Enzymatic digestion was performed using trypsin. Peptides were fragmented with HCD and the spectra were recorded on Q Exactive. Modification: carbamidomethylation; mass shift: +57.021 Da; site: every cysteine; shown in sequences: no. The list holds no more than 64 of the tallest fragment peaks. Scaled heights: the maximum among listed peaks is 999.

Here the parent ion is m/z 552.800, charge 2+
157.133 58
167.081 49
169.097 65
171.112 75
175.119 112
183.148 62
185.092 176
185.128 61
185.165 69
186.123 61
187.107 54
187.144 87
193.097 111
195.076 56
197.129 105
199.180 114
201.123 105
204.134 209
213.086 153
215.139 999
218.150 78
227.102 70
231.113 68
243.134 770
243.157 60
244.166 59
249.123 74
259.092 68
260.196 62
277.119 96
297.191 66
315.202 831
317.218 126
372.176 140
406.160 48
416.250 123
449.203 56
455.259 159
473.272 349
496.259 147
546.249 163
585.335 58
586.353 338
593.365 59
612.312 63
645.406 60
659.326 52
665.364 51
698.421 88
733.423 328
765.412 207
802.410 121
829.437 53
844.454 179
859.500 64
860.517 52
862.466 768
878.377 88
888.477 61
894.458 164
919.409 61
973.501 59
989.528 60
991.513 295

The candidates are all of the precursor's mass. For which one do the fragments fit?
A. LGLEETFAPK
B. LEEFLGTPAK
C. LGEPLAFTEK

B, that is, LEEFLGTPAK. Totals of matched b and y ions: 5 for A, 11 for B and 4 for C.

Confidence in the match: very high
Fragment ions:
internal PA	169.097
internal LG	171.112
y2-NH3	201.123
a2	215.139
y2	218.150
b2	243.134
internal EF-CO	249.123
internal EE	259.092
internal EF	277.119
y3-H2O	297.191
y3	315.202
b3	372.176
internal EEF	406.160
y4	416.250
y5-H2O	455.259
y5	473.272
y9^2	496.259
y6	586.353
y7	733.423
y8-H2O	844.454
y8	862.466
y9-H2O	973.501
y9	991.513